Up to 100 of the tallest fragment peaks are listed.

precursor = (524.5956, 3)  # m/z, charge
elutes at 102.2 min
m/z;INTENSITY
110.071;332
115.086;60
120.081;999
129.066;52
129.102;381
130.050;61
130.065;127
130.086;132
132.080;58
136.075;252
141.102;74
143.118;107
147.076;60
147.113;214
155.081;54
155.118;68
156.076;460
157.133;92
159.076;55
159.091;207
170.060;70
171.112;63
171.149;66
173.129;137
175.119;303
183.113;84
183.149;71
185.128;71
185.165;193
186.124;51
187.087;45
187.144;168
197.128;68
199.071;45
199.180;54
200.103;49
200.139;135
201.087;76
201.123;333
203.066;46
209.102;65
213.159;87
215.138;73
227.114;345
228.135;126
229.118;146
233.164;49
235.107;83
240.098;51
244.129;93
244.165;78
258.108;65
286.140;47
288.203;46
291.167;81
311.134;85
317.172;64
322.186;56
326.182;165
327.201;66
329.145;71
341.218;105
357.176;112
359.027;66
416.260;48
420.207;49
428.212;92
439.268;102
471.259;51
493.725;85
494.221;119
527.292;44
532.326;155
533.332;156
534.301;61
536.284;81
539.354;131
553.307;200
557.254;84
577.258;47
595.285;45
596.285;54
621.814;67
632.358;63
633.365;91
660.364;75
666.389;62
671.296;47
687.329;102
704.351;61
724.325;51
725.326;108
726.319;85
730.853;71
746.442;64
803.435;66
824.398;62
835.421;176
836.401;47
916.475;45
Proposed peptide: VEQAEFSDLNLVAH
ID confidence: confident
Mods: none; Molecular formula: C69H106N18O24; Calculated monoisotopic mass: 1570.7627 Da; Matched intensity: 35%; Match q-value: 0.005; Protein's organism: Mus musculus
Annotated peaks: 110.071 -> immonium H, 120.081 -> immonium F, 156.076 -> y1, 201.123 -> a2, 209.102 -> y2-H2O, 227.114 -> y2, 229.118 -> b2, 311.134 -> int. EQA-H2O, 326.182 -> y3, 327.201 -> int. NLV, 329.145 -> int. EQA, 341.218 -> int. LNL, 357.176 -> b3, 428.212 -> b4, 439.268 -> y4, 536.284 -> y5-NH3, 553.307 -> y5, 557.254 -> b5, 666.389 -> y6

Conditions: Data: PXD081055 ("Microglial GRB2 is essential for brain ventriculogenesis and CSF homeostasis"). The sample under study is from Mus musculus. Conditions of this sample: material: whole brain; genotype: wild type (Grb2 fl/fl control). The proteins underwent trypsin digestion. Acquisition details: instrument Q Exactive Plus, fragmentation HCD.